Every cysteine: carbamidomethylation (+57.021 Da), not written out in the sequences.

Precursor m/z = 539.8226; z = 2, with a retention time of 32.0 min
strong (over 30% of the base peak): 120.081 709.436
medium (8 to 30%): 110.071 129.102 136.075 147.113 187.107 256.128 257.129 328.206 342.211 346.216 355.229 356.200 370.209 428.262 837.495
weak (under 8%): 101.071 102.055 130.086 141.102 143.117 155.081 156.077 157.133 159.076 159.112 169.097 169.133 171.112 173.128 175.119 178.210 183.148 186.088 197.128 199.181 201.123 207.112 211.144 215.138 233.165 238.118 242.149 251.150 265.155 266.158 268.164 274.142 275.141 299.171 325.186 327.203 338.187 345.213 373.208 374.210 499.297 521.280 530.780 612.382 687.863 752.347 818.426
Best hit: GALGAPLAPGVR - almost certain, 99%
Elemental formula: C48H83N15O13; Theoretical neutral mass: 1077.6295 Da; Precursor neutral mass: 1077.631 Da; Stretches of unproven order: G1-L3, P9-V11
Identified fragments:
175.119 y1
428.262 y4
499.297 y5
612.382 y6
709.436 y7
837.495 y9
242.149 b3
299.171 b4
370.209 b5
101.071 a2
342.211 a5
325.186 internal APGV

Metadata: Recorded for this sample: run type: standard; material: synthetic tryptic peptide pool. Fragmentation: HCD; instrument: Orbitrap Fusion ETD. The peptides are synthetic standards.